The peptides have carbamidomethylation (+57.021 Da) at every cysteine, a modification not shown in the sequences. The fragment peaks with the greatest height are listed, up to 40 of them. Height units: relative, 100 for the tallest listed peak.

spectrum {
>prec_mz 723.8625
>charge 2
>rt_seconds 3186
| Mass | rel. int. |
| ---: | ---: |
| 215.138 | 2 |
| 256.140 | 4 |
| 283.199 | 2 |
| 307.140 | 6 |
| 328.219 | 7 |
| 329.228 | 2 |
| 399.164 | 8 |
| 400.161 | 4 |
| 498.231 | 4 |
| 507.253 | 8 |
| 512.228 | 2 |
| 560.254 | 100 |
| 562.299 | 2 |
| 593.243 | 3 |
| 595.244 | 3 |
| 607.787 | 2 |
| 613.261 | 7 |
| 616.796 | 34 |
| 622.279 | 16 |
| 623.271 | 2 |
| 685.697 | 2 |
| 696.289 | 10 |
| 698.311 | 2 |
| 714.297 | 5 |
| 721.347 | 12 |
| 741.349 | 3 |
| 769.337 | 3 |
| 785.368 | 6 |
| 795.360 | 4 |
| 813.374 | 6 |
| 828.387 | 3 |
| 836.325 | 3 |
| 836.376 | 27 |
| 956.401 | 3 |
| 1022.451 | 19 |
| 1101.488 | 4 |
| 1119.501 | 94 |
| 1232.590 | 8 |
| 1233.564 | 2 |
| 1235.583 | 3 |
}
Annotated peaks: 307.140 y2; 507.253 y4; 622.279 y5; 721.347 y6; 836.376 y7; 1022.451 y8; 1119.501 y9; 560.254 y9++; 1232.590 y10; 616.796 y10++; 215.138 b2; 328.219 b3; 1101.488 y9-H2O; 607.787 y10-H2O++; 399.164 internal-PWD; 498.231 internal-PWDV; 714.297 internal-PWDVDT
Proposed sequence: TIIPWDVDTVCK
ID confidence: 99%
Modified residues: only the fixed ones
Elemental formula: C65H103N15O20S
Matched intensity: 82%
Measured neutral mass: 1445.710 Da
Residues the ladder does not order: T1-I2, T9-V10, C11-K12

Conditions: Sample conditions: organism: Macaca fascicularis; material: sperm. The peptides come from proteins digested with trypsin. Instrument: timsTOF Pro.